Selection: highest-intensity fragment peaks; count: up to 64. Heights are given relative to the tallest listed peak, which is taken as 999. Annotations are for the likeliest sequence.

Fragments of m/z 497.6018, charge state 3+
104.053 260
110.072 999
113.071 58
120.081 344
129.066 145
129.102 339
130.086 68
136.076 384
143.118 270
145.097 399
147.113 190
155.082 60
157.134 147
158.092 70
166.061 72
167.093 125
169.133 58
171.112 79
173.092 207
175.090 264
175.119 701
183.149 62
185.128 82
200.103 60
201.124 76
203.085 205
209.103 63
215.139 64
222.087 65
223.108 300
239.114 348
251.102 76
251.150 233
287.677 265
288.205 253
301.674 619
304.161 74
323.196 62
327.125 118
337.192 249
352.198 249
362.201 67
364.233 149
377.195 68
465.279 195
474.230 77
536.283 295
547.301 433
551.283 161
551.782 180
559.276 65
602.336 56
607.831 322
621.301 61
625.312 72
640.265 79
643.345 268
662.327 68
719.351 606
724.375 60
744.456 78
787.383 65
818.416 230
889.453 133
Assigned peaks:
m/z 175.119: y1
m/z 377.195: y3
m/z 547.301: y5
m/z 662.327: y6
m/z 719.351: y7
m/z 818.416: y8
m/z 889.453: y9
m/z 239.114: b2
m/z 352.198: b3
m/z 465.279: b4
m/z 602.336: b5
m/z 301.674: b5²⁺
m/z 337.192: b6²⁺
m/z 158.092: y1-NH3
m/z 143.118: int(AV-CO)
m/z 171.112: int(AV)
m/z 175.090: int(MA-CO)
m/z 203.085: int(MA)
m/z 209.103: int(HA)
m/z 251.150: int(HL)
m/z 364.233: int(HLL)
m/z 104.053: imm. M
m/z 110.072: imm. H
Leading candidate: THLLHAVGN[Deamidated]GIMAR
Assignment confidence: 0.99
Molecular formula: C64H107N21O18S | Mass error: +0.8 ppm | Matched intensity: 52% | Neutral mass: 1489.784 Da | Residues whose order the peaks leave open: T1-H2, G10-I11, M12-A13

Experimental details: The sample under study is from Salmonella enterica subsp. enterica serovar Cerro. Pull-down of proteins from Salmonella enterica serovar Cerro 87 lysate using biotinylated DNA probes with or without phosphorothioate (PT) modification. The design compares proteins bound to the PT-modified probe (B12) with those bound to the non-PT probe (B34), which has the same sequence. The sample: strain: Cerro 87; material: cell lysate pull-down; medium: LB; treatment: PT-modified DNA probe B12 pull-down. Digested with trypsin. The experiment used Q Exactive as its mass spectrometer.